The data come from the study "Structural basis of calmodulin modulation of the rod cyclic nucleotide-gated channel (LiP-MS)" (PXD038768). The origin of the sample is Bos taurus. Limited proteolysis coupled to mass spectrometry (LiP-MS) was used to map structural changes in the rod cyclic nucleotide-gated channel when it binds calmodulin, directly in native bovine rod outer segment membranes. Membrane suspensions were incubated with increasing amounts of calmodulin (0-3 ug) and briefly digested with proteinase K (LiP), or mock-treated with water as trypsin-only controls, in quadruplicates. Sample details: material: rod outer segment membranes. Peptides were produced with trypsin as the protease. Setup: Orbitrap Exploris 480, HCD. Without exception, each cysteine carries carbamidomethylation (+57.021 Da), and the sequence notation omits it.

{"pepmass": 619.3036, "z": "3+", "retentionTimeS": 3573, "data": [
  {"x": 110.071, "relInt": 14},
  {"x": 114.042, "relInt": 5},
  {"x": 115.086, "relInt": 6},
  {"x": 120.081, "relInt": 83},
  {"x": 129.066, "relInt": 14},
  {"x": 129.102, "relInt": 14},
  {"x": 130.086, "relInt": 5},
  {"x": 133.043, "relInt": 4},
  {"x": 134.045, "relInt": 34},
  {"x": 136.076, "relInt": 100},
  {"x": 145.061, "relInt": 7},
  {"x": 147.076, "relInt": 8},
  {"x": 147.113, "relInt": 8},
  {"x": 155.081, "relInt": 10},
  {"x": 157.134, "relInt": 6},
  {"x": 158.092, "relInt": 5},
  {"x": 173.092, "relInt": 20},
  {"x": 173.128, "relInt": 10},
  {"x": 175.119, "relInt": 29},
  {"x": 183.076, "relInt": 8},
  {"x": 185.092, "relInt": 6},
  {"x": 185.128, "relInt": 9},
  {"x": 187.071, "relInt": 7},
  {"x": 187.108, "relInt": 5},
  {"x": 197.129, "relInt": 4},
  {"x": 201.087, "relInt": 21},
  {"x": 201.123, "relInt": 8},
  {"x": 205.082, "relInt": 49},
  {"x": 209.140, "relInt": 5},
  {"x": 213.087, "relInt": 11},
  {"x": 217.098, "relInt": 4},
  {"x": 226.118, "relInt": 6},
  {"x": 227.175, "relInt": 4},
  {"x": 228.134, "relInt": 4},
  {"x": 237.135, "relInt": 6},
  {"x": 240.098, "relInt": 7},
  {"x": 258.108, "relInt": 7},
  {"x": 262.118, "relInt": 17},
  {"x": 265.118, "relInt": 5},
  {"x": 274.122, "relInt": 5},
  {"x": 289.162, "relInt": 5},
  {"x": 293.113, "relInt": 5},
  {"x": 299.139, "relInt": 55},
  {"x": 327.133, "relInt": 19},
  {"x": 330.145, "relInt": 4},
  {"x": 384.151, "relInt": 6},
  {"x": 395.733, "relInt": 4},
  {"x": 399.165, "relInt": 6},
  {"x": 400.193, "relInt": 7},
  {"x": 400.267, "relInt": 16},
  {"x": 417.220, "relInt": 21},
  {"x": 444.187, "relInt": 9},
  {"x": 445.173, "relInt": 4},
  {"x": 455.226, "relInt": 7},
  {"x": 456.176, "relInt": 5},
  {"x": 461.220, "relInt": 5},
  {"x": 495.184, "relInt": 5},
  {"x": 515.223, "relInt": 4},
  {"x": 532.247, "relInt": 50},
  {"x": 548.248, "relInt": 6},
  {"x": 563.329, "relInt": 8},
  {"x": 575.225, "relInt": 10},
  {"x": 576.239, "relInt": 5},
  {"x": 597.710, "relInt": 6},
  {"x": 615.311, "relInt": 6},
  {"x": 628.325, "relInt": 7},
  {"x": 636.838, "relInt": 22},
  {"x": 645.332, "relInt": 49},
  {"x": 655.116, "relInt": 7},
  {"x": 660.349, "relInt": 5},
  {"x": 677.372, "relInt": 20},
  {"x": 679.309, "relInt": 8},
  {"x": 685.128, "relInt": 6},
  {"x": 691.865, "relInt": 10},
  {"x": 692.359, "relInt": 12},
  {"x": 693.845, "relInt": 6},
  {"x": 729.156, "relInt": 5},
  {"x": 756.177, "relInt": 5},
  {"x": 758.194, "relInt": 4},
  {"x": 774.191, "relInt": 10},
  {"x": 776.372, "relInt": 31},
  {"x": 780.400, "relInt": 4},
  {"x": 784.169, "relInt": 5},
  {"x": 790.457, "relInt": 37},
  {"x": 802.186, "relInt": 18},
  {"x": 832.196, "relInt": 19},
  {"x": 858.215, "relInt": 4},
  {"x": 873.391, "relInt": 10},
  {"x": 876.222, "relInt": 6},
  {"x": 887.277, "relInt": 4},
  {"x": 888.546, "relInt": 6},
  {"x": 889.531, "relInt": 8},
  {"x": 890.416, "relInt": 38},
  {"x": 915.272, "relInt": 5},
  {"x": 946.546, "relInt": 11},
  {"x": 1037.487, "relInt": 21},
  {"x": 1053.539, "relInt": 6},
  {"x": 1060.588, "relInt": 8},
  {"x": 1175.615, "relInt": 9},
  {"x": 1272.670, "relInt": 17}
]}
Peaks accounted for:
y1+	175.119
y3+	400.267
y4+	563.329
y5+	677.372
y6+	790.457
y6++	395.733
y7+	889.531
y8+	946.546
y9+	1060.588
y10+	1175.615
y11+	1272.670
y11++	636.838
b2+	327.133
b3+	456.176
y1-NH3+	158.092
y5-NH3+	660.349
y11-NH3++	628.325
y12-H2O++	691.865
y12-NH3++	692.359
a2+	299.139
int(PDNG)	384.151
immonium Y	136.076
Top candidate: YYEQPDNGVLNYPKR
Reliability: 99%
Alternatives: n/a
Modified residues: none
Molecular formula: C84H122N22O26
Share of listed intensity explained: 32%
Residues whose order the peaks leave open: P13-K14
Another precursor seems to contribute: EAFNMIDQNR [z=2] - b2+ 201.087, y2+ 289.162, y3+ 417.220, y4+ 532.247, y5+ 645.332, y6+ 776.372, y7+ 890.416, y8+ 1037.487